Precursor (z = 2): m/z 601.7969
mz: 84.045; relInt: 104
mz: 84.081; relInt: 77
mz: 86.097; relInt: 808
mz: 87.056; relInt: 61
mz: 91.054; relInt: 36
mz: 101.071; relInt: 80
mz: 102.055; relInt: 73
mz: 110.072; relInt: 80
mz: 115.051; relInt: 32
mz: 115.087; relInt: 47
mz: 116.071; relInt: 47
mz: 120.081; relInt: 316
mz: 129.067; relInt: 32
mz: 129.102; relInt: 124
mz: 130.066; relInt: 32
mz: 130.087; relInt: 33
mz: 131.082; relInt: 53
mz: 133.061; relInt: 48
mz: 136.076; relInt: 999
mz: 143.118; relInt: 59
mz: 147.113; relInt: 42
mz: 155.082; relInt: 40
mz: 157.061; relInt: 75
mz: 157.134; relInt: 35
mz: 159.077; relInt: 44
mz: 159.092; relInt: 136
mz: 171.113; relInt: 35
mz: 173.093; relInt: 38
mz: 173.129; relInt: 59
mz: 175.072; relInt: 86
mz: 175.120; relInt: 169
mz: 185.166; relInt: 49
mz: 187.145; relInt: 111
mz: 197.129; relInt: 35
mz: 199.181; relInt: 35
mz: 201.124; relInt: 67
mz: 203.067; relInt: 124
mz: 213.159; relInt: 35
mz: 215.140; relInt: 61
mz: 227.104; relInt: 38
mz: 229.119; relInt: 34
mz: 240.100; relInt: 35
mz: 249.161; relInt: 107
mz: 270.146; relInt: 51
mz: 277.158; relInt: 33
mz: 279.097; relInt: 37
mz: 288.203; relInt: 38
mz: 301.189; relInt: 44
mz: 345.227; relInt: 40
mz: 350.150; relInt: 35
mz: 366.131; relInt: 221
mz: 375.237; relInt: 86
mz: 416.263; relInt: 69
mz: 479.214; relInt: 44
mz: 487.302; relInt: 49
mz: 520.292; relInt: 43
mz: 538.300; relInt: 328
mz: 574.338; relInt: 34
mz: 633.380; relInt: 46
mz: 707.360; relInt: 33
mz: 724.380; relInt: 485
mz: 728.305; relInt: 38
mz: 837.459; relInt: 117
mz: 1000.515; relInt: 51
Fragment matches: {"y1": 175.120, "y2": 288.203, "y3": 375.237, "y4": 538.300, "y5": 724.380, "y6": 837.459, "y7": 1000.515, "b2": 203.067, "b3": 366.131, "b4": 479.214, "y4-H2O": 520.292, "y5-NH3": 707.360, "a2": 175.072, "internal-SL-CO": 173.129, "internal-SL": 201.124, "internal-DY": 279.097, "internal-WY": 350.150, "L/I immonium": 86.097, "Y immonium": 136.076, "W immonium": 159.092}
Ranked matches:
* SDYLWYSLR 99%
Chemical formula: C57H79N13O16
Calculated monoisotopic mass: 1201.5768 Da
Precursor mass error: +2.1 ppm
Explained intensity: 61%
Backbone bonds with an ion: 7 of 8

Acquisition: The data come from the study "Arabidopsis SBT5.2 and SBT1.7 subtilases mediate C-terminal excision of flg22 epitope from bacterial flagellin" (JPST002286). Sample details: organism: Arabidopsis thaliana; strain: Columbia; material: submerged culture medium; genotype: wild type; medium: B5 liquid medium with 1% sucrose; extract: Lys-C/trypsin digest. Proteins were proteolysed with trypsin. MS instrument: Q Exactive | fragmentation: HCD.